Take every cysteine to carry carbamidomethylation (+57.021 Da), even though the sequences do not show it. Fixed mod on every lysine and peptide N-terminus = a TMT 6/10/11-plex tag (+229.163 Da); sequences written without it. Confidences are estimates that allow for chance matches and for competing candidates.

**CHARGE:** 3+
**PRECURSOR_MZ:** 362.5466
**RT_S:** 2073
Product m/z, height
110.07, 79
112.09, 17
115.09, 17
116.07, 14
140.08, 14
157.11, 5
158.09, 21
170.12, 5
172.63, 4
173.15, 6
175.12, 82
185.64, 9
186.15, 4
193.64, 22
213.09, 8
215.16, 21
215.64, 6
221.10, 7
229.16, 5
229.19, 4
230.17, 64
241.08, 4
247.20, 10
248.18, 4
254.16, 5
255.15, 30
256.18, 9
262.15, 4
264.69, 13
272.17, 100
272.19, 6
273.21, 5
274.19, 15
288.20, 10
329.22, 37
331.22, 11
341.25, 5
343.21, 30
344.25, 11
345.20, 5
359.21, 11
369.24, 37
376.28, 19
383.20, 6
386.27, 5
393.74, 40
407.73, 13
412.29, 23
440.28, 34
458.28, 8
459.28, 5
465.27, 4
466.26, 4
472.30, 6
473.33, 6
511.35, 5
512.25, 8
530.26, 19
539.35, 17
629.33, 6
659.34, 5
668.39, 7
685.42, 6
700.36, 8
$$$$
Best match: RAVEEPR, 0.99
Calculated mass: 1084.6192 Da
Intensity explained: 49%
Bond coverage: 6 of 6
Precursor neutral mass: 1084.618 Da
Order taken from the database: none
Annotation:
- 175.12: y1
- 272.17: y2
- 530.26: y4
- 629.33: y5
- 700.36: y6
- 386.27: b1
- 193.64: b1^2
- 229.16: b2^2
- 685.42: b4
- 343.21: b4^2
- 407.73: b5^2
- 157.11: y1-H2O
- 158.09: y1-NH3
- 254.16: y2-H2O
- 255.15: y2-NH3
- 383.20: y3-H2O
- 512.25: y4-H2O
- 440.28: b2-NH3
- 539.35: b3-NH3
- 668.39: b4-NH3
- 112.09: immonium R-NH3
- 230.17: intact tag

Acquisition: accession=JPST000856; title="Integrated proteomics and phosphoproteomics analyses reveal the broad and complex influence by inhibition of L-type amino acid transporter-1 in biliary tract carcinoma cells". Sample: Homo sapiens. The sample: strain: HuCCT1; material: biliary tract cancer cells; extract: whole proteome. Digestion enzyme: trypsin. Instrument used: Q Exactive.